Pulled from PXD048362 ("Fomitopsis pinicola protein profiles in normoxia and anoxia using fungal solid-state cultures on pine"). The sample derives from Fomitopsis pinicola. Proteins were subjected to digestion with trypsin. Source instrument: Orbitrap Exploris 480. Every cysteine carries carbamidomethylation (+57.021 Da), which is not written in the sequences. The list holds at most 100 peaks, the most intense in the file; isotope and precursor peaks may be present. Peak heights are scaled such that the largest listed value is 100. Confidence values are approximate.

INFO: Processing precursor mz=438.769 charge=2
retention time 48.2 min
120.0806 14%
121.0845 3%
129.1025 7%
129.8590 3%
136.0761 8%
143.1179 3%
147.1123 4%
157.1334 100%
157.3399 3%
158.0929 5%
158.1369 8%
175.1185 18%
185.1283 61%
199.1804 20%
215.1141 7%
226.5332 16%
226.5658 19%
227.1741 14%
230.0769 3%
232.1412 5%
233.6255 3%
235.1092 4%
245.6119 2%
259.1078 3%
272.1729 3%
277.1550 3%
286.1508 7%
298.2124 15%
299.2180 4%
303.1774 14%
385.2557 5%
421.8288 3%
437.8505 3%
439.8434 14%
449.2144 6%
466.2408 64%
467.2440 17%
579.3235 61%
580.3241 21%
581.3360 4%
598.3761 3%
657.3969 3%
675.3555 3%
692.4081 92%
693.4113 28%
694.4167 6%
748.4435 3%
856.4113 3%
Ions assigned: 175.1185 y1, 232.1412 y2, 303.1774 y3, 466.2408 y4, 233.6255 y4²⁺, 579.3235 y5, 692.4081 y6, 185.1283 b2, 298.2124 b3, 158.0929 y1-NH3, 215.1141 y2-NH3, 286.1508 y3-NH3, 449.2144 y4-NH3, 157.1334 a2, 199.1804 internal-IL-CO, 227.1741 internal-IL, 235.1092 internal-YA, 277.1550 internal-LY, 136.0761 immonium Y, 158.1369 a2+i, 299.2180 b3+i, 467.2440 y4+i, 580.3241 y5+i, 693.4113 y6+i, 694.4167 y6+2i
Best hit: AILLYAGR - almost certain, 99%
Modifications: none; Chemical formula: C41H69N11O10; Calculated mass: 875.5229 Da; Backbone bonds with an ion: 6 of 7; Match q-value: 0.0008; Measured neutral mass: 875.523 Da